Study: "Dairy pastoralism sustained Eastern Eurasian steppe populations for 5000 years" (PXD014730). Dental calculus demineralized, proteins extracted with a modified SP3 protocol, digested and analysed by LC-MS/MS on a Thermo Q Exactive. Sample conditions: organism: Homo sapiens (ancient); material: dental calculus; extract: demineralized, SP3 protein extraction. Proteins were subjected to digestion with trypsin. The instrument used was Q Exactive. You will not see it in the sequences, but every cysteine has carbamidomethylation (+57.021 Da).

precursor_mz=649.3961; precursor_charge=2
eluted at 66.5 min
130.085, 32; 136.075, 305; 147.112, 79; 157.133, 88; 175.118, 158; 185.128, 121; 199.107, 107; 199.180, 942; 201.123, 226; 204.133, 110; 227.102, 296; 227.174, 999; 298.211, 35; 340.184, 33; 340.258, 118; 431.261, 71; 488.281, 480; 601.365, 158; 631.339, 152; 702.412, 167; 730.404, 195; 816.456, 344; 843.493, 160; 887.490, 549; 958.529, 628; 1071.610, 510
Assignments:
y1+: 147.112
y2+: 204.133
y5+: 431.261
y6+: 488.281
y7+: 601.365
y8+: 702.412
y9+: 816.456
y10+: 887.490
y11+: 958.529
y12+: 1071.610
b2+: 227.174
b3+: 340.258
y1-NH3+: 130.085
a2+: 199.180
int LA-CO: 157.133
int LA: 185.128
int LLA: 298.211
Top candidate: ILLAANTIGGGLGK
How sure: 50%
Runners-up: ILLAANTIGGGIGK (50%)
Leucine and isoleucine cannot be told apart here.